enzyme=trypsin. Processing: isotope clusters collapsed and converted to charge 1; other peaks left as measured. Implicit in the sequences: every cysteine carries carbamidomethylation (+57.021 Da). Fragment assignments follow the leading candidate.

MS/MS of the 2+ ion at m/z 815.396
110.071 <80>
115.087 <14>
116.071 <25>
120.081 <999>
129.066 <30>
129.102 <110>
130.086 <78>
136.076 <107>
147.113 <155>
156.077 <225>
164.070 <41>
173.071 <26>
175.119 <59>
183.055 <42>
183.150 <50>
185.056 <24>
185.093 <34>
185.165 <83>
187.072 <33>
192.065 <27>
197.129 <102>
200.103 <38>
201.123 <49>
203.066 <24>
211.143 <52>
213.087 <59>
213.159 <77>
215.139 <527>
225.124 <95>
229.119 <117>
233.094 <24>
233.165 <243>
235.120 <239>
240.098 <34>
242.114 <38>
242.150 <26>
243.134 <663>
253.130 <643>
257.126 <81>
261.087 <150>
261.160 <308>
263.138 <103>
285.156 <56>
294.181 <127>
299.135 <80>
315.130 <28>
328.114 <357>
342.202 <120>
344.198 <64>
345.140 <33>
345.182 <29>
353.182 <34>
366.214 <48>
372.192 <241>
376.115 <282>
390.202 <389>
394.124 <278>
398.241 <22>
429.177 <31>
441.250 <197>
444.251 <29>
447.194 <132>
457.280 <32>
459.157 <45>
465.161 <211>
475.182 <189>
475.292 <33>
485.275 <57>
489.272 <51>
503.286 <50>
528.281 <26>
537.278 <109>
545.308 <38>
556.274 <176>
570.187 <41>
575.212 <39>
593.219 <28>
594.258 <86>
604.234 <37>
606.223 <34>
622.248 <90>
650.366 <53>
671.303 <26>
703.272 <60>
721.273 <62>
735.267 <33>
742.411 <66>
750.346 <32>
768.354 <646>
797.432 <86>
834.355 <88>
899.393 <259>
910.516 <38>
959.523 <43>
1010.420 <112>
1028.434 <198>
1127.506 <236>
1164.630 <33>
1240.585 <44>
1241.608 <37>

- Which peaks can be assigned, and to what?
  y1+ +K 147.11
y2+ +F 294.18
y3+ +F 441.25
y4+ +D 556.27
y5+ +D 671.30
y6+ +P 768.35
y7+ +M 899.39
y8+ +E 1028.43
y9+ +V 1127.51
y10+ +L 1240.59
b2+ +EL 243.13
b3+ +F 390.20
b4+ +L 503.29
y1-H2O+ 129.10
y1-NH3+ 130.09
y6-H2O+ 750.35
y8-H2O+ 1010.42
b2-H2O+ 225.12
b3-H2O+ 372.19
b4-H2O+ 485.28
a2+ 215.14
a4+ 475.29
internal-PD-CO 185.09
internal-LV-CO 185.17
internal-VE-CO 201.12
internal-PD 213.09
internal-LV 213.16
internal-VE 229.12
internal-EM-CO 233.09
internal-LF-CO 233.17
internal-EM 261.09
internal-LF 261.16
internal-PDD 328.11
internal-LVE 342.20
internal-MPDD 459.16
internal-PDDF 475.18
internal-FLVE 489.27
internal-PDDFF 622.25
immonium F 120.08

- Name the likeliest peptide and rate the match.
  ELFLVEMPDDFFK, probability 99%

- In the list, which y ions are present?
  y1, y2, y3, y4, y5, y6, y7, y8, y9 and y10.

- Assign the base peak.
  The m/z 120.081 peak is immonium F, meaning the immonium ion of phenylalanine.

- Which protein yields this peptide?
  Histone PARylation factor 1 (LOC118263445, A0A9R0CW97, Spodoptera frugiperda), residues 128 to 140 (shared; other genes: 1).